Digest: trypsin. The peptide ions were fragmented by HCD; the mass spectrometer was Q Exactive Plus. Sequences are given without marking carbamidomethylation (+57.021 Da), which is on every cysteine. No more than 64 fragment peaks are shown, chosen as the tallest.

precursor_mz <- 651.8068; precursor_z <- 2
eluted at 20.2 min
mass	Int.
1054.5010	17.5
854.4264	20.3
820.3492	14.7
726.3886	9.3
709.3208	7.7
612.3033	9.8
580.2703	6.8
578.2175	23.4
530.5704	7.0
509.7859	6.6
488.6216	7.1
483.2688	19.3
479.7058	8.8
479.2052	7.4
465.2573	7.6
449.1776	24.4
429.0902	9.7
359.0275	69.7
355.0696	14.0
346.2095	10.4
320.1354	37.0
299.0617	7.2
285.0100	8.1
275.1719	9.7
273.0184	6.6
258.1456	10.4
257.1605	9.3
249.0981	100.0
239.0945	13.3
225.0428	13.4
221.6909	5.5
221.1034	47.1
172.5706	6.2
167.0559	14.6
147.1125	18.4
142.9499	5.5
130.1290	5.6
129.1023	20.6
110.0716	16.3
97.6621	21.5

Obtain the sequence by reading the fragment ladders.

The precursor at m/z 651.8068, charge 2+, has a neutral mass of 1301.599 Da.

y ladder as read from the C-terminus, with water plus a proton (19.018) as the base:
y1 147.1125: +128.0947 = K
y2 275.1719: +128.0594 = Q
y3 346.2095: +71.0376 = A
y4 483.2688: +137.0593 = H
y5 612.3033: +129.0345 = E
y7 854.4264: +242.1231 = possibly E + L/I, or K + N
y9 1054.5010: +200.0746 = possibly A + E
From the final y ion to the full peptide (MH+): 248.11 = possibly F + T

b series, reading in from the N-terminus, initial value a proton (1.007):
b2 249.0981: +248.0908 = possibly M(+15.99) + T
b3 320.1354: +71.0373 = A
b4 449.1776: +129.0422 = E
b5 578.2175: +129.0399 = E
b7 820.3492: +242.1317 = possibly E + L/I, or K + N

From b 578.2175, y 612.3033 and the neutral mass: 113.09 = L/I

These singly charged ions give only part of the sequence: [248.0908 Da]AEELEHAQK. Any L could be I.

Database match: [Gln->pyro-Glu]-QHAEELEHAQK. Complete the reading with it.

[Gln->pyro-Glu]-QH accounts for the 248.0908 gap (calc. 248.091).
The peptide's calculated mass is 1301.600 Da.

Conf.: high, 99%
Peaks accounted for: 110.0716 imm. H, 129.1023 y1-H2O, 147.1125 y1, 221.1034 a2, 249.0981 b2, 257.1605 y2-H2O, 258.1456 y2-NH3, 275.1719 y2, 320.1354 b3, 346.2095 y3, 449.1776 b4, 465.2573 y4-H2O, 479.2052 b8(2+), 479.7058 b8(2+) M+1, 483.2688 y4, 578.2175 b5, 612.3033 y5, 820.3492 b7, 854.4264 y7, 1054.5010 y9